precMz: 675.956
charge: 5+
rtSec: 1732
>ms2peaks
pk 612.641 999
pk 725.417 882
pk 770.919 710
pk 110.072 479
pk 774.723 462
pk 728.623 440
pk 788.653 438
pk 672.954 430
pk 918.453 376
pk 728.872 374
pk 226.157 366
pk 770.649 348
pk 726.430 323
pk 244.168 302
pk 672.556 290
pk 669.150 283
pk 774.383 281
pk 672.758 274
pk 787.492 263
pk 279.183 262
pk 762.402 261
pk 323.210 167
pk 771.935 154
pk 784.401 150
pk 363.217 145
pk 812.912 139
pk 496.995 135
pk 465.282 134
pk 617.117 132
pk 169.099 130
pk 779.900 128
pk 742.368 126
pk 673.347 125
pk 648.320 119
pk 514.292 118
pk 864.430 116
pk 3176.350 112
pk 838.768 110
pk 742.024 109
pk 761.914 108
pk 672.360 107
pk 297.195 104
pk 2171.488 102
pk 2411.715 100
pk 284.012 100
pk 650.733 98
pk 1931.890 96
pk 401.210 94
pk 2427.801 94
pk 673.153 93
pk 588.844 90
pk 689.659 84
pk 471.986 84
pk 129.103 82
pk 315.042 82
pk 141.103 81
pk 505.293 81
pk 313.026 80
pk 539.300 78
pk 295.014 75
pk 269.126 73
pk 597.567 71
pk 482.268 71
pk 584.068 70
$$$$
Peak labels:
244.17 → y2+ +PK
725.42 → y7+
363.22 → y7++
539.30 → y10++ +SQH
812.91 → y16++
918.45 → y19++ +PGG
612.64 → y19+++
742.02 → y23+++
774.38 → y24+++ +P
226.16 → b2+ +KP
297.20 → b3+ +A
465.28 → b5+ +PA
787.49 → b8+ +PPK
770.92 → b16++
514.29 → b16+++
838.77 → b27+++
129.10 → y1-H2O+
279.18 → b3-H2O+
761.91 → b16-H2O++
762.40 → b16-NH3++
672.36 → precursor-H2O^5
672.56 → precursor-NH3^5
141.10 → internal PA-CO
169.10 → internal PA
269.13 → internal PGN
323.21 → internal PPK
482.27 → internal PPSLS
110.07 → H immonium
672.76 → precursor-NH3^5 M+1
672.95 → precursor-NH3^5 M+2
673.15 → precursor-NH3^5 M+3
774.72 → y24+++ M+1
Likeliest peptide: KPAPAPPKPGNPPPGHPGGQSSSGTSQHPPSLSPK
Confidence: 90%
Competing matches: n/a
Formula: C148H231N45O46
Calculated monoisotopic mass: 3374.7120 Da
Matched intensity: 63%
Bonds covered: 12 of 34
Taxon: Homo sapiens
Precursor neutral mass: 3374.744 Da
Stretches of unproven order: K1-P2, P4-A5, P6-K8, P9-N11, P13-H16, P17-G19, Q20-T25, S26-Q27, P29-S33, P34-K35

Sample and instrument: In terms of species, the sample is from Homo sapiens. Digestion: trypsin. Spectra were acquired by HCD fragmentation.